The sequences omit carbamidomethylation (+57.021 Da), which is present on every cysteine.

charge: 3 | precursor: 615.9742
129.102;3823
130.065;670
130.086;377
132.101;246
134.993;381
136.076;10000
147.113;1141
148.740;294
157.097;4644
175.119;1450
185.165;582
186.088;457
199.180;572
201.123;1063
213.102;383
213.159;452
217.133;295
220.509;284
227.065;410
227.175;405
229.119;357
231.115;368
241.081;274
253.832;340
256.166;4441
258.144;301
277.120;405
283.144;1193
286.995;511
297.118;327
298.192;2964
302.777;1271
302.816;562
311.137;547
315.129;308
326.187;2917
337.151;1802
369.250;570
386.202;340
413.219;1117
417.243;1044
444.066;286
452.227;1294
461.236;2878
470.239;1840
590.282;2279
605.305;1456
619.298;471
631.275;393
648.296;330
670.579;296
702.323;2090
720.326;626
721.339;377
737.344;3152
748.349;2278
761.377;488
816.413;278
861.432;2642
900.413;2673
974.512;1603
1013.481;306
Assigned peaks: {"129.102": "y1-H2O", "130.086": "y1-NH3", "136.076": "imm. Y", "147.113": "y1", "186.088": "GQ internal", "199.180": "LL-CO internal", "201.123": "SL internal", "227.175": "LL internal", "258.144": "y2-H2O", "277.120": "FE internal", "283.144": "YF-CO internal", "297.118": "EGQ-H2O internal", "298.192": "a2", "311.137": "YF internal", "315.129": "EGQ internal", "326.187": "b2", "386.202": "y3-H2O", "413.219": "b3", "452.227": "b4-H2O", "461.236": "y4", "470.239": "b4", "590.282": "y5", "702.323": "b6-H2O", "720.326": "b6", "737.344": "y6", "900.413": "y7", "1013.481": "y8"}
Peptide candidates:
- [+26.0157]-LWSGYSLLYFEGQEK (90%)
PTMs: an acetaldehyde adduct on the N-terminus
Precursor mass error: +1.2 ppm
Protein match: Collagen alpha-2(IV) chain (COL4A2, P08572)
Position in protein: 1511-1525
Protein's organism: Homo sapiens
Residues whose order the peaks leave open: L1-W2, Y5-S6, G12-E14

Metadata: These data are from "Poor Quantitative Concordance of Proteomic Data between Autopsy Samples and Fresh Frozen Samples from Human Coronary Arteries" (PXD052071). The sample was prepared from Homo sapiens. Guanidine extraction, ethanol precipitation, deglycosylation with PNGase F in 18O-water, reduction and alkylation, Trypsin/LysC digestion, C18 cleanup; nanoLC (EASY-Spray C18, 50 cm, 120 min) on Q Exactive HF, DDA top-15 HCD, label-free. Conditions of this sample: material: left anterior descending coronary artery, proximal segment. Proteins were proteolysed with trypsin. MS2 spectra: HCD, acquired on Q Exactive HF.